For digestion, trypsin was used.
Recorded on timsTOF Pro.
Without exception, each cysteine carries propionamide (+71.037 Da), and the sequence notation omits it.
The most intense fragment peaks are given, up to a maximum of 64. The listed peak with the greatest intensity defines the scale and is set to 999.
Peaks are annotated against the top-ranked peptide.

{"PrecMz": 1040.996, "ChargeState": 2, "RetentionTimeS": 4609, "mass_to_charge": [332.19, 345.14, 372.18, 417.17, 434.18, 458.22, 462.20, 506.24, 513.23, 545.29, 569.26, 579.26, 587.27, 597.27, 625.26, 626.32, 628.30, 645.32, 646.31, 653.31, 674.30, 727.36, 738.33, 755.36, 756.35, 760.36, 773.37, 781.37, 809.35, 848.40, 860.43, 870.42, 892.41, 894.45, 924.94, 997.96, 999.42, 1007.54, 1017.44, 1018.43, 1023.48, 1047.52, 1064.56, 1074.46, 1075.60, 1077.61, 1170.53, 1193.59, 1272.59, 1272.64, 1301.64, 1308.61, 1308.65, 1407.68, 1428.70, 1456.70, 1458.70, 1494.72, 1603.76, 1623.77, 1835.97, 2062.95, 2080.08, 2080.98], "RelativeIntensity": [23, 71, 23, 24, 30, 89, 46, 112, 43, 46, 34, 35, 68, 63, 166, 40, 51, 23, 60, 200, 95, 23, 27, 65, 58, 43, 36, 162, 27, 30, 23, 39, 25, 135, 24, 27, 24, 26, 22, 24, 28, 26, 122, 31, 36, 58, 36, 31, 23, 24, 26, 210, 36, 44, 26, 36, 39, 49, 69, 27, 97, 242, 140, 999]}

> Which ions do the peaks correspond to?
2080.98 parent, 1308.61 y11, 653.31 y5, 781.37 y6, 894.45 y7, 1064.56 y9, 506.24 y4, 674.30 b6, 458.22 b4, 345.14 b3, 587.27 b5, 755.36 b7-H2O, 646.31 y11-NH3²⁺, 756.35 b7-NH3, 1494.72 y13, 1407.68 y12, 773.37 b7, 1170.53 b11-NH3, 569.26 b5-H2O, 1074.46 b10, 1193.59 y10, 1623.77 y14, 1047.52 y9-NH3, 1007.54 y8, 1428.70 b13, 924.94 y16-NH3²⁺, 999.42 b9-H2O, 860.43 y15-NH3²⁺, 332.19 y3, 1017.44 b9

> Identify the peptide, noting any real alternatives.
SQELESVDEGLLQFCANK
Certainty: 0.99
Other possibilities: nothing close

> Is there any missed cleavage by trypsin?
Zero.

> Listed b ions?
b3, b4, b5, b6, b7, b9, b10 and b13.

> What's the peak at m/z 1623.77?
m/z 1623.77 is labelled y14, which refers to the last 14 residues (ESVDEGLLQFCANK), charge 1+.